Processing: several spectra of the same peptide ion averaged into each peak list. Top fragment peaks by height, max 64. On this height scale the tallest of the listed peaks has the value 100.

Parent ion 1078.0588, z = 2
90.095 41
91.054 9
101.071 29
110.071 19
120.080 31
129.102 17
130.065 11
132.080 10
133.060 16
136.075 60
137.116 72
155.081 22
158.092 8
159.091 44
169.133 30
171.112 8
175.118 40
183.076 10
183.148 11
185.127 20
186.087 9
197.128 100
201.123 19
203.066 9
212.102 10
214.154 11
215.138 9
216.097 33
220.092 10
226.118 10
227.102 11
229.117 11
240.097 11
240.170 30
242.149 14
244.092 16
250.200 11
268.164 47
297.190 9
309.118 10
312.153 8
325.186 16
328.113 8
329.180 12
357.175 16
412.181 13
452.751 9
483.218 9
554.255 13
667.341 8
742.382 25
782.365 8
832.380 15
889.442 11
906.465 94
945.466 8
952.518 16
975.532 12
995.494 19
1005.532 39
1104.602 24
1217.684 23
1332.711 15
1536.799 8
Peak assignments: {"b(2)-CH4SO": 197.13, "y(8)": 906.47, "y(1)": 175.12, "y(9)": 1005.53, "imm(F)": 120.08, "y(10)": 1104.60, "y(11)": 1217.68, "y(12)": 1332.71, "y(8)-NH3": 889.44, "y(14)": 1536.80, "y(1)-NH3": 158.09}
Peptide call: LM[Oxidation]A[Trimethyl]GSTGFDLVVPSASFLER - very likely
Mods: oxidation on M2 and trimethylation on A3
Theoretical neutral mass: 2154.1031 Da
Explained intensity: 30%
Protein: Putrescine-binding periplasmic protein PotF (potF, P31133)
Protein positions: 72-91

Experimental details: The sample analysed here came from Escherichia coli. Fragmentation: HCD.